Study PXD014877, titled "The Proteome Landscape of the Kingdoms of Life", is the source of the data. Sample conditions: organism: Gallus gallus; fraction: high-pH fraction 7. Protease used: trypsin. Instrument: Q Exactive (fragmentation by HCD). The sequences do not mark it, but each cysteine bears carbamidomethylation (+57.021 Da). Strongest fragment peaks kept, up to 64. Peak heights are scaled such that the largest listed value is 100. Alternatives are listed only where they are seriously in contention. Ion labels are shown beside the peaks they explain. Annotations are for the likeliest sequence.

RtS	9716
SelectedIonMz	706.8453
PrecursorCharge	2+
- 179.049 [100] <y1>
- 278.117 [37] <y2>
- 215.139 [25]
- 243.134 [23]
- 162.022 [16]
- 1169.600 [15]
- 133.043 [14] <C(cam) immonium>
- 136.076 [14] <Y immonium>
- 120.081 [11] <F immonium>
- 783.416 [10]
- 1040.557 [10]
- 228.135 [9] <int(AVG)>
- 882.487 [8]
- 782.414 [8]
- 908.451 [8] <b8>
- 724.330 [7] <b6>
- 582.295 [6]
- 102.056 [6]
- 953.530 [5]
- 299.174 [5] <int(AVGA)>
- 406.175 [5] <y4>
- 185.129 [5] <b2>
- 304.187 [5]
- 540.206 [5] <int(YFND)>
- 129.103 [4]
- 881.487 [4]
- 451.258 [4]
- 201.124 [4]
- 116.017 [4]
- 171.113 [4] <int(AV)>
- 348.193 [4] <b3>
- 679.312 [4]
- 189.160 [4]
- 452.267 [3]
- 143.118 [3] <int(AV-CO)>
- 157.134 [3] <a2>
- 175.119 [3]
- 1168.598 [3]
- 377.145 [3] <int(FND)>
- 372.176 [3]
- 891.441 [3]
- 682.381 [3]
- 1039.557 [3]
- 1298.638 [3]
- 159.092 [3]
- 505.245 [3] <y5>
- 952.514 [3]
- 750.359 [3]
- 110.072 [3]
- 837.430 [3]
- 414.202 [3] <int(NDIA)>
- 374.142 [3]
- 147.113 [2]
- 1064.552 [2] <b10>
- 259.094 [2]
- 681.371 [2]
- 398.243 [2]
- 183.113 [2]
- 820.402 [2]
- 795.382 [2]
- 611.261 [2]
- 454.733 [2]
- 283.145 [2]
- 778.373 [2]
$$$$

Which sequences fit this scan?
LAYFNDIAVGAVC
Certainty: 0.99

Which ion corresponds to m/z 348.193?
The ion at m/z 348.193 is b3, corresponding to the first 3 residues (LAY), charge 1+.

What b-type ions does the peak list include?
b2, b3, b6, b8 and b10.

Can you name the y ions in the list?
y1, y2, y4 and y5.